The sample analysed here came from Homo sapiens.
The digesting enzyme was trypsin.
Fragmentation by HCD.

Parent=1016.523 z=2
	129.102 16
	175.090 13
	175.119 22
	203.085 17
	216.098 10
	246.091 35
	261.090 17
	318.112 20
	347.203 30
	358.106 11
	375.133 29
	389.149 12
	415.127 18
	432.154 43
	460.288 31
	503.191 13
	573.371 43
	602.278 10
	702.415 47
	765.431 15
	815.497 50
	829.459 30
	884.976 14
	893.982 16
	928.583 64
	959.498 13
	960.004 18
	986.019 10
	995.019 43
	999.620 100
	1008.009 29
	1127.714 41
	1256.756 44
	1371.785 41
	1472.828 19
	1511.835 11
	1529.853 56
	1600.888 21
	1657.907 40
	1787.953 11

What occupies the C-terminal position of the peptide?
It is arginine (R).

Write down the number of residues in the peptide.
19 residues in total.

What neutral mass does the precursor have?
The m/z less the proton mass (1.00728), all multiplied by 2, is 2031.031 Da.

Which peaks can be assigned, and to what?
{"y1": 175.119, "b2": 246.091, "ME internal": 261.090, "MEG internal": 318.112, "y3": 347.203, "b3": 375.133, "MEGA internal": 389.149, "b4": 432.154, "y4": 460.288, "b5": 503.191, "y5": 573.371, "y6": 702.415, "y14²⁺": 765.431, "y7": 815.497, "y16²⁺": 829.459, "y17-H2O²⁺": 884.976, "y17²⁺": 893.982, "y8": 928.583, "y18²⁺": 959.498, "y18²⁺+i": 960.004, "y9": 999.620, "precursor-NH3²⁺": 1008.009, "y10": 1127.714, "y11": 1256.756, "y12": 1371.785, "y13": 1472.828, "y14-H2O": 1511.835, "y14": 1529.853, "y15": 1600.888, "y16": 1657.907}

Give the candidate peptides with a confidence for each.
[Carbamyl]-AMEGAGTDEKALIEILATR - very high

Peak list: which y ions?
y1, y3, y4, y5, y6, y7, y8, y9, y10, y11, y12, y13, y14, y15, y16, y17 and y18.

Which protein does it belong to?
Annexin A6 (ANXA6, P08133), residues 447 to 465.

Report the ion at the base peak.
The signal at m/z 999.620 corresponds to y9, namely the last 9 residues (ALIEILATR), charge 1+.